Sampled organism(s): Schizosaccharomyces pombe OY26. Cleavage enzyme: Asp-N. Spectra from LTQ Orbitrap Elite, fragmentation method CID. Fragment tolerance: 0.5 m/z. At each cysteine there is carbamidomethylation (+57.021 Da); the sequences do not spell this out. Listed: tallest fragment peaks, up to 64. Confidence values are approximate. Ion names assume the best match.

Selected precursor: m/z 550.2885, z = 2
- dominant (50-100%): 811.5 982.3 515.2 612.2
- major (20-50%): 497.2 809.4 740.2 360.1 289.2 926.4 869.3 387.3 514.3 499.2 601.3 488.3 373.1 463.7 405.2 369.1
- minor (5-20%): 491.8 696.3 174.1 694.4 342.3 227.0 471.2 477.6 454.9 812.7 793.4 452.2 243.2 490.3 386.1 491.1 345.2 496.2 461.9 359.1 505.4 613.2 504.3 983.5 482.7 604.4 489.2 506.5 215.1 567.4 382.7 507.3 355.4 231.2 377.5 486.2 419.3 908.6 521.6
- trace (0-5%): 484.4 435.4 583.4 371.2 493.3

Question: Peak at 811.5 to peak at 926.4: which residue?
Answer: Observed 114.9, residue mass 115.0, matched to aspartate (D).

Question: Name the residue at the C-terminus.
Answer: Valine [V].

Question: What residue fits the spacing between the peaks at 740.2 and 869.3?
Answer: gap=129.1; residue=glutamate (E); residue mass=129.0

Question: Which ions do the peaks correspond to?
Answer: y2 +LV 231.2; y3 +E 360.1; y4 +Q 488.3; y5 +L 601.3; y7 +PI 811.5; y8 +D 926.4; b1 +[Acetyl]-M 174.1; b2 +D 289.2; b3 +P 386.1; b4 +I 499.2; b5 +L 612.2; b6 +Q 740.2; b7 +E 869.3; b8 +L 982.3; y5-H2O 583.4; y6-H2O 696.3; y7-H2O 793.4; y4-NH3 or a4 471.2; y4 M+1 489.2; b5 M+1 613.2

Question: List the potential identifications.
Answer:
#1 [Acetyl]-MDPILQELV [firm]

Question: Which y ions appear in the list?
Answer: y2, y3, y4, y5, y7 and y8.

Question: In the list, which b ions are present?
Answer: b1, b2, b3, b4, b5, b6, b7 and b8.

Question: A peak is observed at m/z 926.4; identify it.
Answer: You are looking at y8 at m/z 926.4, which corresponds to the last 8 residues (DPILQELV), charge 1+.